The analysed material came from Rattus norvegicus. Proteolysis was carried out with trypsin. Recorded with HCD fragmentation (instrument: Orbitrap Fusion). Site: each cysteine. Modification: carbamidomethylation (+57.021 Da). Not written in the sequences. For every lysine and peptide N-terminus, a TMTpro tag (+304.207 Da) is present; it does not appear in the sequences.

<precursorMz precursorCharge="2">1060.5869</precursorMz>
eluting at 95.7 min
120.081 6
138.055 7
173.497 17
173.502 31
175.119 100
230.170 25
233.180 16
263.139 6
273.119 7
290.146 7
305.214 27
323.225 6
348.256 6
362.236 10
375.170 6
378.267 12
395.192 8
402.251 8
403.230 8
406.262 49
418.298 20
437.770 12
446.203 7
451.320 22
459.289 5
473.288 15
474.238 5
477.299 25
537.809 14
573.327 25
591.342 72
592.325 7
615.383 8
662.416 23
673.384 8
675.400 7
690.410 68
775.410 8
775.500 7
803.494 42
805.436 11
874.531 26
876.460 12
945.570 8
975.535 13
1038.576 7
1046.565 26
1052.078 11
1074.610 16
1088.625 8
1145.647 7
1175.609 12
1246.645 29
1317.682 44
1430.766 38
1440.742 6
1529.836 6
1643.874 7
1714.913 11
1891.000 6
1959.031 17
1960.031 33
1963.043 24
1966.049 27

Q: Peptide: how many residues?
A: 17 residues in total.

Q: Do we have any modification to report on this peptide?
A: None to report.

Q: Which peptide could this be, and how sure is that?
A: TANVIAAEAVTCLVIDR 0.99

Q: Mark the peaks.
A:
* 175.119 = y1
* 290.146 = y2
* 403.230 = y3
* 615.383 = y5
* 775.410 = y6
* 876.460 = y7
* 975.535 = y8
* 1046.565 = y9
* 1175.609 = y10
* 1246.645 = y11
* 1317.682 = y12
* 1430.766 = y13
* 1529.836 = y14
* 1643.874 = y15
* 1714.913 = y16
* 406.262 = b1
* 477.299 = b2
* 591.342 = b3
* 690.410 = b4
* 803.494 = b5
* 874.531 = b6
* 945.570 = b7
* 1074.610 = b8
* 1145.647 = b9
* 273.119 = y2-NH3
* 459.289 = b2-H2O
* 573.327 = b3-H2O
* 673.384 = b4-NH3
* 378.267 = a1
* 662.416 = a4
* 775.500 = a5
* 1052.078 = prec-NH3^2
* 375.170 = int. TCL
* 474.238 = int. VTCL
* 305.214 = cleaved tag

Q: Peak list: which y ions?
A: y1, y2, y3, y5, y6, y7, y8, y9, y10, y11, y12, y13, y14, y15 and y16.